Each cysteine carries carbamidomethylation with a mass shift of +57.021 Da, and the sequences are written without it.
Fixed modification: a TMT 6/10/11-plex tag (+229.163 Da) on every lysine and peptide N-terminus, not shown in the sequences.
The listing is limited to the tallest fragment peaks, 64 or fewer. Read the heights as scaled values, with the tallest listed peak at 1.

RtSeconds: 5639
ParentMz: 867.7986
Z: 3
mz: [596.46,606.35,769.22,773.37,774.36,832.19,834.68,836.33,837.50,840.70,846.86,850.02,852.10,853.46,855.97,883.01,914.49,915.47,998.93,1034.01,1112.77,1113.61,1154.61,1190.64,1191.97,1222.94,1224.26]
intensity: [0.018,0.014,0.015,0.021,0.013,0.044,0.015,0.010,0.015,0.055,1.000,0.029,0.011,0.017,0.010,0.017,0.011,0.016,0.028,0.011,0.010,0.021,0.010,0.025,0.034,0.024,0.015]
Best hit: M[+15.9949]ASAPASYGSTTTKPMGLLSR (confidence 90%)
Calculated monoisotopic mass: 2600.3708 Da | Error: +1.2 ppm | Intensity explained: 3% | Bond coverage: 2 of 20 | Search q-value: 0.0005 | From protein: Sec1 family domain-containing protein 1 (SCFD1, Q8WVM8) | Taxon: Homo sapiens | Neutral mass: 2600.374 Da | Order not shown by the fragments: M1-A4, P5-K14, P15-R21
Assigned peaks:
| m/z | ion |
|---|---|
| 773.37 | y7 |
| 998.93 | y17(2+) |

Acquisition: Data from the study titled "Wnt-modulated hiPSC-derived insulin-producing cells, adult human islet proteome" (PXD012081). The sample was obtained from Homo sapiens. The sample: run type: fraction series; material: hiPSC-derived pancreatic endocrine cells and adult pancreatic islets (mixed in TMT pool); extract: basic pH reversed-phase peptide fraction. The sample was digested using trypsin. Fragmentation was carried out by CID, with Orbitrap Fusion as the instrument. Expect fragment mass errors of up to 0.5 m/z.